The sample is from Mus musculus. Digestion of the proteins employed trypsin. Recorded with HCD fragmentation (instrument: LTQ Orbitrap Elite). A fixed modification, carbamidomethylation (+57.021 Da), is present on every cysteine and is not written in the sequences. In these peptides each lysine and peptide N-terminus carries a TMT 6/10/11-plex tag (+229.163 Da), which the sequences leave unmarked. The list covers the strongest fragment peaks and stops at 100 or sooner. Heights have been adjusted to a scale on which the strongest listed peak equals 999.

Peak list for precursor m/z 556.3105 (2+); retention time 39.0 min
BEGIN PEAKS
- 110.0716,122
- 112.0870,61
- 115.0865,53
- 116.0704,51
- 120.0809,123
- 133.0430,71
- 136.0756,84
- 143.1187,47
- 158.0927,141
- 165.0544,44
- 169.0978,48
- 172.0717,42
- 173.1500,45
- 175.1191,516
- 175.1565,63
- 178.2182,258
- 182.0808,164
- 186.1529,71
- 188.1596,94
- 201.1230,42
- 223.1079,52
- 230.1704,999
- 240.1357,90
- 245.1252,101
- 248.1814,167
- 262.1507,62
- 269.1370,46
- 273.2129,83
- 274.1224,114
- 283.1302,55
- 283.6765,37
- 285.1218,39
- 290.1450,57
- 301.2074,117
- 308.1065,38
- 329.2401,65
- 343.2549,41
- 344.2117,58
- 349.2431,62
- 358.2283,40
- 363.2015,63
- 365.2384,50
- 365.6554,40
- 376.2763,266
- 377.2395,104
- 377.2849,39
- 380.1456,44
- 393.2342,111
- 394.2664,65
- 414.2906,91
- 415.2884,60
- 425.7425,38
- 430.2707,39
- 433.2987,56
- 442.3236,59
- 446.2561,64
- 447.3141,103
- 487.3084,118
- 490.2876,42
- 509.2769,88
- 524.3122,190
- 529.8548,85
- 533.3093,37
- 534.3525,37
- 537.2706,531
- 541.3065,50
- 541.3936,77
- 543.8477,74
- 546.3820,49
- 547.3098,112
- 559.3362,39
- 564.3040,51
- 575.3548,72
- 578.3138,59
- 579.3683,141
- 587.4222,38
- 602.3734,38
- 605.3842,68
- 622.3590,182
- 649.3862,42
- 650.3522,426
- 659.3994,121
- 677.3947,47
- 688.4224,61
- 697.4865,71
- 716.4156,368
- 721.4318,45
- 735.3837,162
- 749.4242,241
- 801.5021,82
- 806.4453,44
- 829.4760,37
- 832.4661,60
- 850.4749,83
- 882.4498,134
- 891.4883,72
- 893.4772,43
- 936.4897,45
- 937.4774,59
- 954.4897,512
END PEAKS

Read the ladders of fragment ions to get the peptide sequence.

Precursor m/z 556.3105, charge 2+, neutral mass 1110.606 Da.

y series | from C-terminus | start H2O + H+ (19.018):
y1 175.1191: +156.1013 = R
y2 262.1507: +87.0316 = S
y3 363.2015: +101.0508 = T
y5 575.3548: +212.1533 = possibly L/I + V
y6 735.3837: +160.0289 = C(+57.02)
Remaining mass between the last y ion and MH+: 376.23 = F with the terminal +229.16

For the b series, read from the N-terminus and start from a proton (1.007):
b1 377.2395: +376.2322 = F with the terminal +229.16
b2 537.2706: +160.0311 = C(+57.02)
b3 650.3522: +113.0816 = L/I
b4 749.4242: +99.0720 = V
b5 850.4749: +101.0507 = T
Last b ion to MH+ minus water: 243.13 = possibly R + S

With a calculated mass of 1110.606 Da, FCLVTSR is the matched peptide. The masses do not tell L from I, so that choice is not read from the ladders.

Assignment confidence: very strong
Assignments: immonium R-NH3 (112.0870) | immonium F (120.0809) | immonium C(cam) (133.0430) | y(1)-NH3 (158.0927) | y(1) (175.1191) | intact tag (230.1704) | y(2)-NH3 (245.1252) | y(2) (262.1507) | a(1) (349.2431) | y(3) (363.2015) | b(1) (377.2395) | a(2) (509.2769) | b(2) (537.2706) | precursor-H2O(2+) (547.3098) | y(5) (575.3548) | a(3) (622.3590) | b(3) (650.3522) | a(4) (721.4318) | y(6) (735.3837) | b(4) (749.4242) | b(5)-H2O (832.4661) | b(5) (850.4749)